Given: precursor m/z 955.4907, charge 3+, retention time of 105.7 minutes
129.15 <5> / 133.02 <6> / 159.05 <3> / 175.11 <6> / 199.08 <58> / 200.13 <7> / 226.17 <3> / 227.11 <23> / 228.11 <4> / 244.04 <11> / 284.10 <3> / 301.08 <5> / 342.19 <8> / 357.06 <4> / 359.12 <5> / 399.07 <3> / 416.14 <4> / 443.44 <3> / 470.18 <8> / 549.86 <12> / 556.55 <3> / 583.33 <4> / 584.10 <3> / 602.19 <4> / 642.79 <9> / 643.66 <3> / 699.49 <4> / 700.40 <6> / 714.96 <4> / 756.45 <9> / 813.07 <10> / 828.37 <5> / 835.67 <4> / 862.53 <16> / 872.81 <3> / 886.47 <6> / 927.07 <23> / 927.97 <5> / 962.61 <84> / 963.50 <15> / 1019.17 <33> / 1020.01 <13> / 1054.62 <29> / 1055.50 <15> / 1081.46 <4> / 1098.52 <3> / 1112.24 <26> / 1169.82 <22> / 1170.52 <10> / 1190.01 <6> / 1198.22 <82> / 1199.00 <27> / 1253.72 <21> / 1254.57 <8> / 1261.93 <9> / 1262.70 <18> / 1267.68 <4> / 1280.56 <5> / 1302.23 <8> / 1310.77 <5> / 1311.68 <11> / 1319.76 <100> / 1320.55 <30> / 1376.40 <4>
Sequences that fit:
  LIDQGDDAIAEVLNLWPDADRQQLR, 99%
Elemental formula: C124H198N36O42 | Matched intensity: 69% | Cleavages seen: 20 of 24 | Observed mass: 2863.450 Da
Ions assigned:
175.11: y1
416.14: y3
700.40: y5
886.47: y7
1098.52: y9
549.86: y9^2+
642.79: y10^2+
699.49: y11^2+
756.45: y12^2+
813.07: y13^2+
862.53: y14^2+
927.07: y15^2+
962.61: y16^2+
1019.17: y17^2+
1054.62: y18^2+
1112.24: y19^2+
1169.82: y20^2+
1198.22: y21^2+
1261.93: y22^2+
1319.76: y23^2+
1376.40: y24^2+
227.11: b2
342.19: b3
470.18: b4
828.37: b8
1081.46: y9-NH3
1267.68: y10-NH3
1310.77: y23-H2O^2+
199.08: a2
159.05: imm(W)

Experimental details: Proteins were subjected to digestion with trypsin. MS2 spectra: HCD, acquired on Orbitrap Fusion. Expect fragment mass errors of up to 0.5 m/z.